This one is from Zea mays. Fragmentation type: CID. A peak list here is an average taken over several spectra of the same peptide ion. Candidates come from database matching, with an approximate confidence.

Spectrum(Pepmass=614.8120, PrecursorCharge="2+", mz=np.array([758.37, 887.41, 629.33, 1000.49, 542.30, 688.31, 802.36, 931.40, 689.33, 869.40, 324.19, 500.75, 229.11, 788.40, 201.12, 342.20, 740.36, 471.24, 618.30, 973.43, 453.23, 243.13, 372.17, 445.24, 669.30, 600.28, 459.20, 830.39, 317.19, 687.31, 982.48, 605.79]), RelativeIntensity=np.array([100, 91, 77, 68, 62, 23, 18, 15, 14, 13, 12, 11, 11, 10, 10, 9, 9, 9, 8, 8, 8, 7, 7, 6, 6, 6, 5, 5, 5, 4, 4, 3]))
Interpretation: EVLEESPQAAR, confident
PTMs: none | Elemental formula: C51H85N15O20 | Theoretical neutral mass: 1227.6095 Da | Share of listed intensity explained: 84% | Cleavages seen: 7 of 10
Labelled peaks: 201.12 a2, 229.11 b2, 243.13 LE internal, 317.19 y3, 324.19 b3-H2O, 342.20 b3, 372.17 LEE internal, 445.24 y4, 453.23 b4-H2O, 459.20 LEES internal, 471.24 b4, 500.75 y9 2+, 542.30 y5, 600.28 b5, 605.79 p-H2O 2+, 629.33 y6, 669.30 b6-H2O, 687.31 b6, 740.36 y7-H2O, 758.37 y7, 869.40 y8-H2O, 887.41 y8, 982.48 y9-H2O, 1000.49 y9